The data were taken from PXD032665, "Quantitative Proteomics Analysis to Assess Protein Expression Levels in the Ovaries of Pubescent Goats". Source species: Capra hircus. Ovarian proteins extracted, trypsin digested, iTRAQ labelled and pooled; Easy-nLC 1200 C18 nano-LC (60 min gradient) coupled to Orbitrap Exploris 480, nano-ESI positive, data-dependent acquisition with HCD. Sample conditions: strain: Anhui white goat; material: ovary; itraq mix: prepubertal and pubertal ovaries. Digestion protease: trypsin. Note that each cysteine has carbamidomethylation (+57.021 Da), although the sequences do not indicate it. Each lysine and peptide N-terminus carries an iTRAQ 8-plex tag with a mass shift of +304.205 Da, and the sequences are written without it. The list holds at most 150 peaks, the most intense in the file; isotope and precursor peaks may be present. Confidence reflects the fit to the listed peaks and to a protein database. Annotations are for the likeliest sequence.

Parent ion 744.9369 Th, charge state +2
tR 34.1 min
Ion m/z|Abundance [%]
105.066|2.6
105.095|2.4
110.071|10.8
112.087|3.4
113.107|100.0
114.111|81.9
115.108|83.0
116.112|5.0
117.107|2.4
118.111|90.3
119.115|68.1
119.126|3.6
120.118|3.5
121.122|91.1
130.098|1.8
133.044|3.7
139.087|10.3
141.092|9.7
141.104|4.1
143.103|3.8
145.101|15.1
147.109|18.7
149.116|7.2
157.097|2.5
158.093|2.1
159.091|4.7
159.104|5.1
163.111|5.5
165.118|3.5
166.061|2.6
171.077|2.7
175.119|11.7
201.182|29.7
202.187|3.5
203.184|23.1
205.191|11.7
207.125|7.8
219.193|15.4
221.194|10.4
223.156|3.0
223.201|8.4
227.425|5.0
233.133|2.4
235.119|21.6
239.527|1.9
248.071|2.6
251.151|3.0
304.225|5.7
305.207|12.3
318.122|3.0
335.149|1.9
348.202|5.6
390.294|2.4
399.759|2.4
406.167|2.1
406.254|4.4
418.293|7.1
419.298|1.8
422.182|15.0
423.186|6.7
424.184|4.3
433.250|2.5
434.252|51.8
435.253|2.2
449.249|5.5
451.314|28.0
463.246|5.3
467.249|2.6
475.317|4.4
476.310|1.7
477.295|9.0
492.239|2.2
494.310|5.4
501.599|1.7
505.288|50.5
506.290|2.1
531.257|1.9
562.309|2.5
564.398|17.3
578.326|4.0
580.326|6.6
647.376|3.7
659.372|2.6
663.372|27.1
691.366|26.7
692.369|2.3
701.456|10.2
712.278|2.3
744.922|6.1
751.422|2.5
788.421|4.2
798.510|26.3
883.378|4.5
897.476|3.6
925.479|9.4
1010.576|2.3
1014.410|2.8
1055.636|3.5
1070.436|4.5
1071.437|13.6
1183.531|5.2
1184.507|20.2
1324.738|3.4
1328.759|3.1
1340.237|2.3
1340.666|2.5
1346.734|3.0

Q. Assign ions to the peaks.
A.
* 451.314 = y1 +K
* 564.398 = y2 +I
* 701.456 = y3 +H
* 798.510 = y4 +P
* 399.759 = y4^2
* 434.252 = b1 +E
* 505.288 = b2 +A
* 691.366 = b3 +W
* 788.421 = b4 +P
* 925.479 = b5 +H
* 463.246 = b5^2
* 406.254 = a1
* 477.295 = a2
* 663.372 = a3
* 348.202 = internal PHI
* 110.071 = imm(H)
* 159.091 = imm(W)
* 113.107 = reporter
* 114.111 = reporter
* 115.108 = reporter
* 116.112 = reporter
* 117.107 = reporter
* 118.111 = reporter
* 119.115 = reporter
* 120.118 = reporter
* 121.122 = reporter
* 435.253 = b1 13C
* 506.290 = b2 13C
* 692.369 = b3 13C

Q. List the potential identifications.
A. {"EAWPHIK": 0.99}

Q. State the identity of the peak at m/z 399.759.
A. The m/z 399.759 peak is y4^2, meaning the last 4 residues (PHIK), charge 2+.